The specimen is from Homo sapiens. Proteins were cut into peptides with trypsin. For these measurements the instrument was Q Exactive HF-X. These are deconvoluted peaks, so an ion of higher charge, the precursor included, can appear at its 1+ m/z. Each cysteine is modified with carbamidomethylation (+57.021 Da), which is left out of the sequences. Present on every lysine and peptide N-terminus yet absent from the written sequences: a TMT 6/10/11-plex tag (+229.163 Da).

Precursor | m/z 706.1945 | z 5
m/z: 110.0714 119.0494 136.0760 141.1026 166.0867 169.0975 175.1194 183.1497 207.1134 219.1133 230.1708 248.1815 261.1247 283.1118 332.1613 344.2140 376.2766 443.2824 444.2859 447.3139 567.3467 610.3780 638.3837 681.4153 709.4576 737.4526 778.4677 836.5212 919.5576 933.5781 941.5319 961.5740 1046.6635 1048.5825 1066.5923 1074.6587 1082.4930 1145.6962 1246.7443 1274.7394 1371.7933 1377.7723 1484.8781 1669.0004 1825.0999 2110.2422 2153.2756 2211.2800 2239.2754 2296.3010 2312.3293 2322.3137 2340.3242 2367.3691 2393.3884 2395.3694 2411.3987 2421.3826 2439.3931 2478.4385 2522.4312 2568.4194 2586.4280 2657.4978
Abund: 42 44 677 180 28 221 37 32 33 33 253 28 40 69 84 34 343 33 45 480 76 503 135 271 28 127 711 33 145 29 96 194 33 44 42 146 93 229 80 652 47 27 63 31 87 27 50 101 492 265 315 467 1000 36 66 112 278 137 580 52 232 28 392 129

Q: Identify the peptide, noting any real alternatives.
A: SGKTELAEPIAIRPTSETVM(ox)YPAYAK
Probability correct: 0.99

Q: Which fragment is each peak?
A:
y1+	376.28
y2+	447.31
y3+	610.38
y4+	681.42
y5+	778.47
y6+	941.53
b5+	961.57
b6+	1074.66
b7+	1145.70
b8+	1274.74
b9+	1371.79
b10+	1484.88
b12+	1669.00
b13+	1825.10
b16+	2110.24
b17+	2239.28
b18+	2340.32
b19+	2439.39
b20+	2586.43
b18-H2O+	2322.31
b19-H2O+	2421.38
b20-CH4SO+	2522.43
b20-H2O+	2568.42
a5+	933.58
a6+	1046.66
a8+	1246.74
a17+	2211.28
a18+	2312.33
a19+	2411.40
PA-CO internal	141.10
PA internal	169.10
YP internal	261.12
YPA internal	332.16
immonium Y	136.08
tag ion	230.17